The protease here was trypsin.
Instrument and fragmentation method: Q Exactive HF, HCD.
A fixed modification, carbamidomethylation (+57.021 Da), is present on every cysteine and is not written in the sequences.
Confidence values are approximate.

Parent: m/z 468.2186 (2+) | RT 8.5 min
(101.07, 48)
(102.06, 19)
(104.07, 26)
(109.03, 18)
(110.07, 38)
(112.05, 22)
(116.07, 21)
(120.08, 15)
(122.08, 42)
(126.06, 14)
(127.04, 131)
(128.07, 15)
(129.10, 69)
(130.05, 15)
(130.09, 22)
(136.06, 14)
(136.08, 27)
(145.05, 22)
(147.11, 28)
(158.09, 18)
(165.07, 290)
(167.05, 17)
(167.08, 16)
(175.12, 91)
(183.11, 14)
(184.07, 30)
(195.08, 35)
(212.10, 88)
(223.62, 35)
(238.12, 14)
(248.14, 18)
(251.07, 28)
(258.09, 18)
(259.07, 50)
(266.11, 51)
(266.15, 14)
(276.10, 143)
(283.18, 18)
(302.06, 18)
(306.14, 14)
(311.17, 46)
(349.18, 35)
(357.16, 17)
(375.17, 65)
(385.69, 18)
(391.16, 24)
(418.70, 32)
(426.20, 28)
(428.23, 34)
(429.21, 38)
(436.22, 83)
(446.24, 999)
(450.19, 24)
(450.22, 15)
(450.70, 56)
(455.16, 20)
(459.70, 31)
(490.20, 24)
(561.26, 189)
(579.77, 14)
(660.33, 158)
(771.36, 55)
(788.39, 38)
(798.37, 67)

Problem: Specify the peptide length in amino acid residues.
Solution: It has 8 residues.

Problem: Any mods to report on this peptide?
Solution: Yes, the peptide is modified: oxidation on M1.

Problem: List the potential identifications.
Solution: M(ox)QVDPSSR
Probability correct: 99%
Other candidates: nothing close

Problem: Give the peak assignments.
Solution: y1 175.12, y3 349.18, y4 446.24, y4²⁺ 223.62, y5 561.26, y6 660.33, y7 788.39, b2 276.10, b3 375.17, b4 490.20, y1-NH3 158.09, y4-H2O 428.23, y4-NH3 429.21, y7-NH3 771.36, y7-H2O²⁺ 385.69, b2-CH4SO 212.10, b2-H2O 258.09, b2-NH3 259.07, b3-CH4SO 311.17, b3-H2O 357.16, b4-CH4SO 426.20, prec-CH4SO²⁺ 436.22, prec-NH3²⁺ 459.70, imm. Q 101.07

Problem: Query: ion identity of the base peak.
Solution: You are looking at y4 at m/z 446.24, which corresponds to the last 4 residues (PSSR), charge 1+.

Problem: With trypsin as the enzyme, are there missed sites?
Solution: No missed sites.

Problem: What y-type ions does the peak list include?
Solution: y1, y3, y4, y5, y6 and y7.

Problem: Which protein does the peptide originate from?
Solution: Bifunctional inhibitor/plant lipid transfer protein/seed storage helical domain-containing protein (CFC21_004706, A0A2U8JD11, Triticum aestivum), residues 21 to 28 (other genes whose proteins hold it: 4).